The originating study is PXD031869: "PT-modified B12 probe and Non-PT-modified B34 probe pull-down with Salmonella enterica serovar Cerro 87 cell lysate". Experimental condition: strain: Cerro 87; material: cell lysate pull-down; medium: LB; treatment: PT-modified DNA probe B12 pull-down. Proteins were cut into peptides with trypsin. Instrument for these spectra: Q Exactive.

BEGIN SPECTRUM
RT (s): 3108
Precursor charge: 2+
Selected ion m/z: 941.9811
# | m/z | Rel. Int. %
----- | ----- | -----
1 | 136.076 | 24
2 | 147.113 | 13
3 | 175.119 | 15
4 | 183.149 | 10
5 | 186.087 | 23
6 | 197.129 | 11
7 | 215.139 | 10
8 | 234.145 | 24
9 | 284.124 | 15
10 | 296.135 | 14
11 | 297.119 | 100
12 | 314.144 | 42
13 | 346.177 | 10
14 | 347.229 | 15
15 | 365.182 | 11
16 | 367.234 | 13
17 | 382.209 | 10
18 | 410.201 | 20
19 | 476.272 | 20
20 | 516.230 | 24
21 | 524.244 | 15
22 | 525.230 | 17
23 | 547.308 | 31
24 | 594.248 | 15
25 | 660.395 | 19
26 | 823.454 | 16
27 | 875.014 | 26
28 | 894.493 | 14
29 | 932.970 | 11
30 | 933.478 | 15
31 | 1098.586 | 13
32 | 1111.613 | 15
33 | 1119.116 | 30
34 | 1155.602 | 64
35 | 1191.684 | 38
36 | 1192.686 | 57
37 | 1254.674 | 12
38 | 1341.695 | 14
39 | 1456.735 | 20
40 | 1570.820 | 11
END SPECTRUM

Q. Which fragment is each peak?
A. b3-NH3+ = 297.119 | y11+ = 1155.602 | b3+ = 314.144 | y5+ = 547.308 | imm Y = 136.076 | y2+ = 234.145 | b2+ = 186.087 | y14+ = 1456.735 | y4+ = 476.272 | b4-NH3+ = 410.201 | y6+ = 660.395 | b5-NH3+ = 525.230 | y7+ = 823.454 | b5-H2O+ = 524.244 | y3+ = 347.229 | prec-H2O++ 13C = 933.478 | y13+ = 1341.695 | y8+ = 894.493 | b3-H2O+ = 296.135 | y1+ = 147.113 | y10+ = 1098.586 | y12+ = 1254.674 | prec-H2O++ = 932.970

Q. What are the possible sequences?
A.
1) QGQLDSVGGFAYLAELSK | 99%

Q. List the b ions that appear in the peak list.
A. b2 and b3.

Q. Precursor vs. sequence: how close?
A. Referenced to the computed m/z of 941.9809, the error is +0.2 ppm.

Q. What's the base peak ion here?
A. You are looking at b3-NH3+ at m/z 297.119, which corresponds to the first 3 residues (QGQ), charge 1+ after loss of ammonia.